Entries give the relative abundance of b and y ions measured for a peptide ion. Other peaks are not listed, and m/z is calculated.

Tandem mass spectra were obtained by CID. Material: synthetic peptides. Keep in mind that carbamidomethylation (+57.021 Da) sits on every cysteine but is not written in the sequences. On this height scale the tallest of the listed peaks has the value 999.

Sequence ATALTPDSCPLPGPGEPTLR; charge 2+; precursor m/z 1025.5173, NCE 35
458.261|80 (b(5)),
486.303|130 (y(4)),
670.341|40 (b(7)),
757.373|10 (b(8)),
769.420|100 (y(7)),
796.891|440 (y(15)++),
826.442|50 (y(8)),
847.414|220 (y(16)++),
903.956|60 (y(17)++),
917.403|90 (b(9)),
923.495|999 (y(9)),
939.475|40 (y(18)++),
989.999|20 (y(19)++),
1036.579|20 (y(10)),
1127.540|360 (b(11)),
1133.631|330 (y(11)),
1224.593|10 (b(12)),
1281.614|50 (b(13)),
1293.662|80 (y(12)),
1380.694|80 (y(13)),
1495.721|10 (y(14)),
1564.731|100 (b(16)),
1592.774|509 (y(15)),
1693.821|70 (y(16)),
1875.916|20 (b(19))

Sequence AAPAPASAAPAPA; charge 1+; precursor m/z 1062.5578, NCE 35
355.198|40 (y(4)),
408.224|20 (b(5)),
426.235|30 (y(5)),
479.261|10 (b(6)),
566.293|90 (b(7)),
637.330|220 (b(8)),
708.367|999 (b(9)),
752.394|20 (y(9)),
805.420|40 (b(10)),
876.457|629 (b(11)),
920.484|310 (y(11)),
973.510|80 (b(12))

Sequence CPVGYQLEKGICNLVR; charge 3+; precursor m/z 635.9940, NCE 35
258.091|30 (b(2)),
274.187|30 (y(2)),
331.176|30 (y(5)++),
357.159|170 (b(3)),
387.271|20 (y(3)),
414.181|20 (b(4)),
416.229|30 (y(7)++),
480.276|150 (y(8)++),
501.314|130 (y(4)),
538.266|10 (b(9)++),
544.798|60 (y(9)++),
566.776|50 (b(10)++),
577.244|60 (b(5)),
601.340|190 (y(10)++),
623.318|120 (b(11)++),
661.345|270 (y(5)),
665.369|180 (y(11)++),
703.334|10 (b(12)++),
705.302|40 (b(6)),
746.901|200 (y(12)++),
760.355|10 (b(13)++),
774.429|70 (y(6)),
775.411|999 (y(13)++),
816.897|40 (b(14)++),
818.387|60 (b(7)),
824.946|589 (y(14)++),
831.451|300 (y(7)),
866.431|20 (b(15)++),
873.472|160 (y(15)++),
947.429|70 (b(8)),
959.545|50 (y(8)),
1075.524|20 (b(9)),
1088.588|20 (y(9))

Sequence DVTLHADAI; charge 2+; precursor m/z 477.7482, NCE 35
203.139|150 (y(2)),
215.103|320 (b(2)),
316.150|70 (b(3)),
318.166|30 (y(3)),
319.169|10 (b(6)++),
370.701|110 (y(7)++),
389.203|50 (y(4)),
412.201|360 (b(8)++),
420.235|20 (y(8)++),
429.234|30 (b(4)),
526.262|70 (y(5)),
566.293|60 (b(5)),
637.330|40 (b(6)),
639.346|90 (y(6)),
740.394|899 (y(7)),
752.357|320 (b(7)),
823.394|999 (b(8))

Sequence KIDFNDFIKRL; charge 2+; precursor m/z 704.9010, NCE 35
242.186|33 (b(2)),
288.203|130 (y(2)),
357.213|185 (b(3)),
396.242|11 (y(6)++),
416.298|185 (y(3)),
453.264|54 (y(7)++),
504.282|54 (b(4)),
526.798|337 (y(8)++),
529.382|152 (y(4)),
584.311|825 (y(9)++),
618.325|54 (b(5)),
639.354|391 (b(10)++),
640.854|890 (y(10)++),
676.450|999 (y(5)),
733.352|402 (b(6)),
791.477|271 (y(6)),
880.420|43 (b(7)),
905.520|391 (y(7)),
993.504|130 (b(8)),
1052.589|684 (y(8)),
1121.599|109 (b(9)),
1167.616|869 (y(9)),
1280.700|239 (y(10))

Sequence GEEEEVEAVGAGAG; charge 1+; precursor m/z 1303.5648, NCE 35
502.262|10 (y(7)),
631.305|20 (y(8)),
673.268|50 (b(6)),
730.373|20 (y(9)),
802.310|70 (b(7)),
859.416|20 (y(10)),
873.347|290 (b(8)),
972.416|669 (b(9)),
1029.437|170 (b(10)),
1100.474|549 (b(11)),
1157.496|310 (b(12)),
1228.533|999 (b(13))